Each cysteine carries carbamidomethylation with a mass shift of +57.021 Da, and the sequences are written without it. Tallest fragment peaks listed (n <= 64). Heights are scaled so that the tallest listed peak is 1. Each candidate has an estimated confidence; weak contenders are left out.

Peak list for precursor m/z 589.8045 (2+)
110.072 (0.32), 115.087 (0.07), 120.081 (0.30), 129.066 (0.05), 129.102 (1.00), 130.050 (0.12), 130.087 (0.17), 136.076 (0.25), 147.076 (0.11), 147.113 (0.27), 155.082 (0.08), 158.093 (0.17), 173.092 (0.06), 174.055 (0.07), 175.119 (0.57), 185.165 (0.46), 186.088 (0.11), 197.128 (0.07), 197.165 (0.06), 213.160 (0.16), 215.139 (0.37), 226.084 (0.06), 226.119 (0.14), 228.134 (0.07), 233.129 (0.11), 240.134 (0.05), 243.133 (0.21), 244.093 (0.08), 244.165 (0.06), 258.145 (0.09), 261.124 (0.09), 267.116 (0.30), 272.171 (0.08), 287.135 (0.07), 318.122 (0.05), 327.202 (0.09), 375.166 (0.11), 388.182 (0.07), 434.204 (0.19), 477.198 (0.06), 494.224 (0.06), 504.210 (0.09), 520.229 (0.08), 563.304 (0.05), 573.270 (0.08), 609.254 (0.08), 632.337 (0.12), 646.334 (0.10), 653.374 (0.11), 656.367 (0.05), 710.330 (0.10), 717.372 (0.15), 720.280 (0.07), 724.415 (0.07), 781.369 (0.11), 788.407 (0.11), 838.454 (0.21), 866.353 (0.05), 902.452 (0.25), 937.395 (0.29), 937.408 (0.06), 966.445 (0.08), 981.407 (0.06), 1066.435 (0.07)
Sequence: VLNAAM[Oxidation]QM[Oxidation]LR - 99%
Modifications: oxidation on M6 and oxidation on M8
Calculated mass: 1177.5947 Da
Bonds covered: 5 of 9
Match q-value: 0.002
Fragment annotation: 175.119 is y(1), 185.165 is a(2), 902.452 is y(8)-CH4SO, 158.093 is y(1)-NH3, 213.160 is b(2), 717.372 is y(6)-CH4SO, 788.407 is y(7)-CH4SO, 781.369 is y(6), 646.334 is y(5)-CH4SO, 710.330 is y(5), 327.202 is b(3), 966.445 is y(8)

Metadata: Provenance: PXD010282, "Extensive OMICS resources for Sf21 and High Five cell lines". The study's record names Spodoptera frugiperda and Trichoplusia ni. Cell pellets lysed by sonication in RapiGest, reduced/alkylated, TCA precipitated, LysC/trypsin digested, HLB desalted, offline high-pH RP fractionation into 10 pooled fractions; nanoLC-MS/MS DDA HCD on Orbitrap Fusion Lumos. Sample details: strain: Sf21; material: cells; extract: tryptic peptides, high pH reversed-phase prefractionated; method: MaxQuant Andromeda peak list, HCD FTMS. enzyme=trypsin. Where isotope peaks gave a fragment's charge, it was converted to its singly charged m/z.